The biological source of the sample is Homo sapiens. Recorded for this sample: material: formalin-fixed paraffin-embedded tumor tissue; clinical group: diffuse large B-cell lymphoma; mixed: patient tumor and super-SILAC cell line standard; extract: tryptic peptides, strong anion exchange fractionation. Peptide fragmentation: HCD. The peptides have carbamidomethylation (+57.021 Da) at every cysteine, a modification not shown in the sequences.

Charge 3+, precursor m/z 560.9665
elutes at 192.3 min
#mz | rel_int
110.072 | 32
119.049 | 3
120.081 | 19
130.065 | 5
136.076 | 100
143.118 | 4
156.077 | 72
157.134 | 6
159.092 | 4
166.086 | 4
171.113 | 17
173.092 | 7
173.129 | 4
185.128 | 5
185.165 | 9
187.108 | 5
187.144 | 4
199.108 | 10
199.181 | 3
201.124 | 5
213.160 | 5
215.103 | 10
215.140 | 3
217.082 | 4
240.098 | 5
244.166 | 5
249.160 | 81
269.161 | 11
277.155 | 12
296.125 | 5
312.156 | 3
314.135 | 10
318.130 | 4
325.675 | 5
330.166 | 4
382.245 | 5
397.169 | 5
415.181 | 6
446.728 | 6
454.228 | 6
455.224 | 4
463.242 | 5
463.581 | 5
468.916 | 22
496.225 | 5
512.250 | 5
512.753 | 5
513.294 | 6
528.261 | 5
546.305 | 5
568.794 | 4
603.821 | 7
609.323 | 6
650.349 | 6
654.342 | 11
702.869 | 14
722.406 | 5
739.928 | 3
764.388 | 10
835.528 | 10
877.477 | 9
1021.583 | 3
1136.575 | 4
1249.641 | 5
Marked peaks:
156.08 y1 +H
269.16 y2 +I
382.25 y3 +L
650.35 y5 +HM
325.68 y5++
764.39 y6 +N
877.48 y7 +L
546.31 y9++ +TL
603.82 y10++ +D
654.34 y11++ +T
702.87 y12++ +P
468.92 y12+++
277.16 b2 +YL
249.16 a2
171.11 internal PT-CO
187.14 internal TL-CO
199.11 internal PT
215.14 internal TL
217.08 internal TD
296.13 internal PTD-H2O
312.16 internal DTL-H2O
314.14 internal PTD
318.13 internal TDT
330.17 internal DTL
415.18 internal PTDT
110.07 imm(H)
136.08 imm(Y)
Peptide: YLPTDTLLNHMLIH
Certainty: 99%
Competing matches: -
Formula: C77H121N19O21S | Theoretical neutral mass: 1679.8705 Da | Mass error: +4.3 ppm | Share of listed intensity explained: 70% | Organism: Homo sapiens | Stretches of unproven order: Y1-L2, T6-L7, H10-M11